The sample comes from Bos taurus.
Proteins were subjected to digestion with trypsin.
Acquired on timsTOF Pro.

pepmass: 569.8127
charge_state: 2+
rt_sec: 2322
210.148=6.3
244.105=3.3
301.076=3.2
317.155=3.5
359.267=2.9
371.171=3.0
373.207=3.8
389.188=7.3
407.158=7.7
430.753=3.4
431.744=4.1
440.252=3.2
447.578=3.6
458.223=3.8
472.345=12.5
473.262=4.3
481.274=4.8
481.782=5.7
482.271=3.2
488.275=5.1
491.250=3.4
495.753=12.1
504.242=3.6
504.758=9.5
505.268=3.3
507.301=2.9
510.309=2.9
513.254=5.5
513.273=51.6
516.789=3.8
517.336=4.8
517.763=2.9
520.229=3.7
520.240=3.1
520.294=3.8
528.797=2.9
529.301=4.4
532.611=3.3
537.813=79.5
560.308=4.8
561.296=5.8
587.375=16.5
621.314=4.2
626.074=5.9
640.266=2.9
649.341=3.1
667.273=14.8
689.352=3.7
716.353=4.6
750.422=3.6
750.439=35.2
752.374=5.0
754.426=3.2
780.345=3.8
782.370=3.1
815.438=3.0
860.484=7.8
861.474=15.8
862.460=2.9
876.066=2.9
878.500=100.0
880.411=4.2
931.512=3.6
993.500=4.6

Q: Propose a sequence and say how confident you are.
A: LM(+15.99)QYDIVIK
How sure: 99%

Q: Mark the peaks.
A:
y3	359.267
b3-H2O	371.171
b3	389.188
int. QYD	407.158
y7-H2O++	430.753
y4	472.345
y8-CH4SO++	481.274
int. YDIV	491.250
y8-NH3++	504.758
y8++	513.273
int. QYDI	520.240
parent-CH4SO++	537.813
parent-NH3++	561.296
y5	587.375
b5	667.273
y6	750.439
b6	780.345
y7-H2O	860.484
y7-NH3	861.474
y7	878.500